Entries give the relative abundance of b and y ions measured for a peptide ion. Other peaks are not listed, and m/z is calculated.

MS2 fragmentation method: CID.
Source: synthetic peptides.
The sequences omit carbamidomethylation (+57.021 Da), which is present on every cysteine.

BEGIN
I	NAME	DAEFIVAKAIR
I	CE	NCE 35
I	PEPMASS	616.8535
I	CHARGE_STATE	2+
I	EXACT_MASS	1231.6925
175.119 35 y1+
187.071 88 b2+
288.203 105 y2+
316.114 210 b3+
329.224 70 y6++
359.240 193 y3+
385.766 105 y7++
437.737 18 b8++
459.300 386 y8++
463.182 263 b4+
473.256 35 b9++
487.335 333 y4+
523.821 158 y9++
529.798 70 b10++
558.372 981 y5+
559.340 929 y10++
576.266 263 b5+
657.441 999 y6+
675.335 158 b6+
746.372 175 b7+
770.525 579 y7+
874.467 35 b8+
917.593 245 y8+
945.504 53 b9+
1046.636 70 y9+
1058.588 70 b10+
END

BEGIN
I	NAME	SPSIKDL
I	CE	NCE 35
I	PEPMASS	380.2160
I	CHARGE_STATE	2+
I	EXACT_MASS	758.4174
132.102 29 y1+
185.092 757 b2+
247.129 71 y2+
272.124 29 b3+
288.174 143 y5++
314.669 57 b6++
336.700 757 y6++
375.224 143 y3+
488.308 100 y4+
513.303 57 b5+
575.340 999 y5+
628.330 128 b6+
672.393 43 y6+
END

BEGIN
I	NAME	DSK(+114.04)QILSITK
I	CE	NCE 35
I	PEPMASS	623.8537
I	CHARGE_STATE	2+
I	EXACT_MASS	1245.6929
248.160 230 y2+
361.245 140 y3+
445.204 230 b3+
448.277 999 y4+
522.824 609 y8++
561.361 589 y5+
566.340 460 y9++
573.263 70 b4+
674.445 470 y6+
686.347 160 b5+
799.431 390 b6+
802.503 669 y7+
886.463 80 b7+
999.547 160 b8+
1044.641 20 y8+
1100.595 110 b9+
END

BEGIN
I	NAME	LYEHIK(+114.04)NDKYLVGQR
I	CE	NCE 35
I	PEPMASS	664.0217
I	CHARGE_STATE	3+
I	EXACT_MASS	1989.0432
230.137 40 y4++
272.132 10 b4++
277.155 130 b2+
286.679 30 y5++
303.178 20 y2+
328.674 10 b5++
360.199 210 y3+
368.211 10 y6++
406.197 60 b3+
432.259 160 y7++
459.267 559 y4+
489.772 180 y8++
506.764 70 b7++
543.256 180 b4+
546.793 180 y9++
564.278 190 b8++
572.352 929 y5+
628.325 619 b9++
656.340 200 b5+
667.862 20 y10++
709.857 340 b10++
724.404 579 y11++
735.415 739 y6+
766.399 430 b11++
792.934 999 y12++
815.933 210 b12++
844.444 30 b13++
857.455 969 y13++
863.510 110 y7+
898.478 140 b6+
908.473 90 b14++
938.987 270 y14++
978.537 80 y8+
1012.521 60 b7+
1092.580 30 y9+
1127.548 140 b8+
1255.643 20 b9+
1334.718 10 y10+
END

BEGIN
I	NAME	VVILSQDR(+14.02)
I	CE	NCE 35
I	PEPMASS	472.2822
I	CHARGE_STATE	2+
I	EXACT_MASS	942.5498
189.135 30 y1+
199.144 420 b2+
304.162 60 y2+
312.228 330 b3+
373.214 490 y6++
422.748 30 y7++
425.312 380 b4+
432.220 140 y3+
512.344 70 b5+
519.252 709 y4+
632.336 559 y5+
640.403 40 b6+
745.420 999 y6+
755.430 30 b7+
844.489 10 y7+
END